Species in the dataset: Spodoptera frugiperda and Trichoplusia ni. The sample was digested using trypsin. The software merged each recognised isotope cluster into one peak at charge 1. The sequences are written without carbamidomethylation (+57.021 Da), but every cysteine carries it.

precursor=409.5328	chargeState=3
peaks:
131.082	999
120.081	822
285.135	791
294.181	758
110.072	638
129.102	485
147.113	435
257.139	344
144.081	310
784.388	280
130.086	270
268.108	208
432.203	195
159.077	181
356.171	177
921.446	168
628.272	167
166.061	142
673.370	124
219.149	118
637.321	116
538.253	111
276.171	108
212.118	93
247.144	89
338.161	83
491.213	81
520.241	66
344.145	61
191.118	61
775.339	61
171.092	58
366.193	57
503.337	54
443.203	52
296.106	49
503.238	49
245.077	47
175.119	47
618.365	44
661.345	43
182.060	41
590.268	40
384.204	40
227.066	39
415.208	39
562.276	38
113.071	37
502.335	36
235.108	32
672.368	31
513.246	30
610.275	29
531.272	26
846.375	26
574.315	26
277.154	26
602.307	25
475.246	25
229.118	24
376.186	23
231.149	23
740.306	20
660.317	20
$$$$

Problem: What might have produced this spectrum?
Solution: SAFHFVEDFK 99%

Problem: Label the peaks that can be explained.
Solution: 131.082: a2, 120.081: immonium F, 285.135: int(FH), 294.181: y2, 110.072: immonium H, 129.102: y1-H2O, 147.113: y1, 257.139: int(FH-CO), 784.388: y6, 130.086: y1-NH3, 432.203: int(FHF), 159.077: b2, 356.171: int(AFH), 921.446: y7, 219.149: int(FV-CO), 637.321: y5, 538.253: y4, 276.171: y2-H2O, 247.144: int(FV), 491.213: int(FVED), 520.241: y4-H2O, 344.145: int(VED), 443.203: b4, 503.238: int(AFHF), 245.077: int(ED), 590.268: b5, 384.204: int(HFV), 227.066: int(ED-H2O), 415.208: a4, 562.276: a5, 513.246: int(HFVE), 531.272: int(FHFV), 277.154: y2-NH3, 229.118: int(VE), 376.186: int(FVE)

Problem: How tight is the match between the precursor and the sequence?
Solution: The theoretical m/z is 409.5329, which gives an error of -0.2 ppm.

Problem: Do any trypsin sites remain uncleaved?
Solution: There are none.